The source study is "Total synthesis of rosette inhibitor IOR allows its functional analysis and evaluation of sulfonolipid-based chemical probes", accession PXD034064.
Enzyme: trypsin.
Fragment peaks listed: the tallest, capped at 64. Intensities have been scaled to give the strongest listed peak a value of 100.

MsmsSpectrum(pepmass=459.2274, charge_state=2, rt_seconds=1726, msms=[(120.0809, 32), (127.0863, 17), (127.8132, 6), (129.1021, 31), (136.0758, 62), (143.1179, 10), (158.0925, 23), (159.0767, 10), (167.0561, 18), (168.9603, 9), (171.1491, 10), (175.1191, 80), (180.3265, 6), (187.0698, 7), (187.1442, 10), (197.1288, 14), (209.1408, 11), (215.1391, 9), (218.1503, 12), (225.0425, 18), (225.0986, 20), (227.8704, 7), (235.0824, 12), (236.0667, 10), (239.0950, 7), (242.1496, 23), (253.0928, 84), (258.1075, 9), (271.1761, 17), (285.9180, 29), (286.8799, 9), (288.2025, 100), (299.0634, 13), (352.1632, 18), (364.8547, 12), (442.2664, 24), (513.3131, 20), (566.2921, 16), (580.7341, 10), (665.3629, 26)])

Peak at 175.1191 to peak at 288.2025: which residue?
A residue mass of 113.0841, that of leucine or isoleucine (L/I), matches the observed gap of 113.0834.

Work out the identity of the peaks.
175.1191 (y1 +R); 288.2025 (y2 +L); 566.2921 (y4 +YD); 665.3629 (y5 +V); 253.0928 (b2 +DH); 352.1632 (b3 +V); 158.0925 (y1-NH3); 271.1761 (y2-NH3); 235.0824 (b2-H2O); 225.0986 (a2); 136.0758 (imm. Y)

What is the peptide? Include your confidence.
  DHVYDLR (confidence 0.90)

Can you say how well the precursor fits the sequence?
The calculated m/z comes out at 459.2274, for an error of 0.0 ppm.

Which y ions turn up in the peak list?
y1, y2, y4 and y5.

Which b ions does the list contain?
b2 and b3.

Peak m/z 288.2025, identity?
Ion y2 is the peak at m/z 288.2025: the last 2 residues (LR), charge 1+.